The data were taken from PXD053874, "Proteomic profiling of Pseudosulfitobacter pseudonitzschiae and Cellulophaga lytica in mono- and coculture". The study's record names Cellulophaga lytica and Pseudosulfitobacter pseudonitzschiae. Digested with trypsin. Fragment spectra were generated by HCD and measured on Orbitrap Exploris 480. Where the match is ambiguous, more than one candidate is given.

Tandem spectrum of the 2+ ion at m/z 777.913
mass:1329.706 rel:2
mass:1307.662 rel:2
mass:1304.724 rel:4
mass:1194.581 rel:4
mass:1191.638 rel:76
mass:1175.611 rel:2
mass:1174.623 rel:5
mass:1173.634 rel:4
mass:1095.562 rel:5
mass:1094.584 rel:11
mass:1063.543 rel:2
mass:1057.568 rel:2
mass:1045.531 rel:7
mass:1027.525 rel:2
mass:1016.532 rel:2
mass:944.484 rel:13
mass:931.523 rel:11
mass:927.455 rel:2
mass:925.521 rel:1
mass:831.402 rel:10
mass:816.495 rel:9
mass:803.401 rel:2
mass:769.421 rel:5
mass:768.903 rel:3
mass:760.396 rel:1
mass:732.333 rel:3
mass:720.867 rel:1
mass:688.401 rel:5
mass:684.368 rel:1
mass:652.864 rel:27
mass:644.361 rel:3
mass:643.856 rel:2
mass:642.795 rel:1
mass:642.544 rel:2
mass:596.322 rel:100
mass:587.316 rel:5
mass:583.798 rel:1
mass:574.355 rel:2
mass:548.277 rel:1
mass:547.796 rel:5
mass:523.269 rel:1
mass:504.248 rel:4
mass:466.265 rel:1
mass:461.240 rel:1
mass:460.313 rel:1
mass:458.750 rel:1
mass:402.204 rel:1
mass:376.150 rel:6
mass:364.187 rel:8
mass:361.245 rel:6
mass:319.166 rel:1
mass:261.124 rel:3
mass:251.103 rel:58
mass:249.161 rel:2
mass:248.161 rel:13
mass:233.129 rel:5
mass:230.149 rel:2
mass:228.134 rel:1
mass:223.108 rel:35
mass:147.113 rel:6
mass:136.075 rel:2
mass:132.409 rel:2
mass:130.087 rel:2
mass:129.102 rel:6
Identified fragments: 129.102: y1-H2O | 130.087: y1-NH3 | 136.075: imm. Y | 147.113: y1 | 223.108: a2 | 230.149: y2-H2O | 233.129: internal PY-CO | 248.161: y2 | 251.103: b2 | 261.124: internal PY | 361.245: y3 | 364.187: b3 | 376.150: internal PYD | 460.313: y4 | 461.240: b4 | 466.265: y8 2+ | 504.248: internal PYDK | 547.796: y9 2+ | 574.355: y5 | 587.316: y10-H2O 2+ | 596.322: y10 2+ | 643.856: y11-H2O 2+ | 644.361: y11-H2O 2+ 13C | 652.864: y11 2+ | 688.401: y6 | 732.333: internal PYDKNN | 768.903: parent-H2O 2+ | 816.495: y7 | 931.523: y8 | 1094.584: y9 | 1173.634: y10-H2O | 1191.638: y10 | 1194.581: b10 | 1304.724: y11 | 1307.662: b11
Call: SYLPYDKNNVLTK, confident
Modified residues: none
Molecular formula: C71H111N17O22
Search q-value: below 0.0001
Source protein: Arylsulfatase (Celly_0410, F0RIB9)
Residues: 165-177
Taxon: Cellulophaga lytica
Measured neutral mass: 1553.811 Da